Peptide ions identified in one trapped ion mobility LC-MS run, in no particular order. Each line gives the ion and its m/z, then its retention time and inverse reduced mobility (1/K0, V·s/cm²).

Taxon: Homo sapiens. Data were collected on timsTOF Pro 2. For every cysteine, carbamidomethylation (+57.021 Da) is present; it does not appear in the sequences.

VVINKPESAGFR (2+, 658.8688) RT 40.6 min; 1/K0 = 0.984
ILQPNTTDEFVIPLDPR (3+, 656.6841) RT 87.2 min; 1/K0 = 0.938
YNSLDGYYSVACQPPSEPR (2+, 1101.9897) RT 64.0 min; 1/K0 = 1.218
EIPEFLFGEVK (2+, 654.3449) RT 86.6 min; 1/K0 = 0.971
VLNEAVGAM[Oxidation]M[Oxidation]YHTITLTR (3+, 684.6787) RT 60.2 min; 1/K0 = 0.937
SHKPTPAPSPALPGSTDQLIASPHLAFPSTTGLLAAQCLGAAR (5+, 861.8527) RT 87.4 min; 1/K0 = 0.938
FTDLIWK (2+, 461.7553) RT 68.5 min; 1/K0 = 0.810
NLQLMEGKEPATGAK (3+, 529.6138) RT 44.4 min; 1/K0 = 0.864
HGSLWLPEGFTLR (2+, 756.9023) RT 80.5 min; 1/K0 = 1.032
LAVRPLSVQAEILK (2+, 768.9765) RT 68.3 min; 1/K0 = 1.114
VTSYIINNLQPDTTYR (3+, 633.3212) RT 70.1 min; 1/K0 = 0.893
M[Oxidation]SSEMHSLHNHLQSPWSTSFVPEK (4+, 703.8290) RT 57.5 min; 1/K0 = 0.943
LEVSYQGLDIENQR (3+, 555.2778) RT 67.9 min; 1/K0 = 0.864
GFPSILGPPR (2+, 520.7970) RT 69.8 min; 1/K0 = 0.868
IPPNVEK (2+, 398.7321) RT 29.9 min; 1/K0 = 0.764
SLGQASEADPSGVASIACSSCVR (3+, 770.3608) RT 63.0 min; 1/K0 = 1.064
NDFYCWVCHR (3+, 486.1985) RT 59.6 min; 1/K0 = 0.780
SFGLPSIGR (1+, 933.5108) RT 65.7 min; 1/K0 = 1.242
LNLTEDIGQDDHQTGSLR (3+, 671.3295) RT 58.1 min; 1/K0 = 0.911
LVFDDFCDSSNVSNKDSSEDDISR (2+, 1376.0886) RT 66.5 min; 1/K0 = 1.355
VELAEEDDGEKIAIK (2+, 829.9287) RT 54.6 min; 1/K0 = 1.141
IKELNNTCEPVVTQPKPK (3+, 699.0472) RT 39.4 min; 1/K0 = 1.000
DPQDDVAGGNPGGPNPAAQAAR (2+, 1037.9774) RT 46.8 min; 1/K0 = 1.196
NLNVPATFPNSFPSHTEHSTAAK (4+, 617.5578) RT 59.6 min; 1/K0 = 0.932
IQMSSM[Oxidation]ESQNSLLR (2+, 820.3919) RT 54.0 min; 1/K0 = 1.074
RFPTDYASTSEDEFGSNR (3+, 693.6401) RT 56.8 min; 1/K0 = 0.926